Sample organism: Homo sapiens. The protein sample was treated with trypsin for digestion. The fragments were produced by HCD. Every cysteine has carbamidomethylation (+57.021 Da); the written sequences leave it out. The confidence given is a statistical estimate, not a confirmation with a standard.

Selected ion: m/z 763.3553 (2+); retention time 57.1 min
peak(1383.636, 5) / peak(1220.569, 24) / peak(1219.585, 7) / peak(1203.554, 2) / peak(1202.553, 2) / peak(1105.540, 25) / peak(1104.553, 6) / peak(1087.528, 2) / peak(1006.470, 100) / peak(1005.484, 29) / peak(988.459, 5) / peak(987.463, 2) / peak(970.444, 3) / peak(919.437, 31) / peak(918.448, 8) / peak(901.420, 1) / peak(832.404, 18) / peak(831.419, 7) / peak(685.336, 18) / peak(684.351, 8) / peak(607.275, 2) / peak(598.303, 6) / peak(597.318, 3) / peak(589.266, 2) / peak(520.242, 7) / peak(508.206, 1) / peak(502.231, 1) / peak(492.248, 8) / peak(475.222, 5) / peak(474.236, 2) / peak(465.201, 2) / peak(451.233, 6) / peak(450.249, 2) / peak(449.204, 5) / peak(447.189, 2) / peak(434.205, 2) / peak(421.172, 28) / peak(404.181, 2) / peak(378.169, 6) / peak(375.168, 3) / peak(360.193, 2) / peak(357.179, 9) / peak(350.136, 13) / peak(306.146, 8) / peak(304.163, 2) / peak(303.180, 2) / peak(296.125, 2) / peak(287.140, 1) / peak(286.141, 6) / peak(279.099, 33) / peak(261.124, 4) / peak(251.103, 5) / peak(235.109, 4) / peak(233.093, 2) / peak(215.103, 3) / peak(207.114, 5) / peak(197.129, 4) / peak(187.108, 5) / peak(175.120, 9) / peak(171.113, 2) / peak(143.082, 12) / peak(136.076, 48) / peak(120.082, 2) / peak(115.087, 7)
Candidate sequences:
1. AAYDVSSFSFFQ[Deamidated]R | 99%
Mods: deamidation on Q12 | Calculated monoisotopic mass: 1524.6885 Da | Error: +4.9 ppm | Explained intensity: 79% | Bond coverage: 11 of 12
Interpreted peaks: {"a_2": 115.087, "Imm-F": 120.082, "Imm-Y": 136.076, "b_2": 143.082, "y_1": 175.120, "VS internal": 187.108, "AY-CO internal": 207.114, "DV internal": 215.103, "AY internal": 235.109, "YD-CO internal": 251.103, "YD internal": 279.099, "y_2-NH3": 287.140, "y_2": 304.163, "b_3": 306.146, "AYD internal": 350.136, "YDV internal": 378.169, "b_4": 421.172, "y_3-NH3": 434.205, "AYDV internal": 449.204, "y_3": 451.233, "YDVS internal": 465.201, "a_5": 492.248, "b_5-H2O": 502.231, "b_5": 520.242, "b_6-H2O": 589.266, "y_4": 598.303, "b_6": 607.275, "y_5": 685.336, "y_6": 832.404, "y_7-H2O": 901.420, "y_7": 919.437, "y_8-H2O": 988.459, "y_8": 1006.470, "y_9-H2O": 1087.528, "y_9": 1105.540, "y_10-H2O": 1202.553, "y_10-H2O M+1": 1203.554, "y_10": 1220.569, "y_11": 1383.636}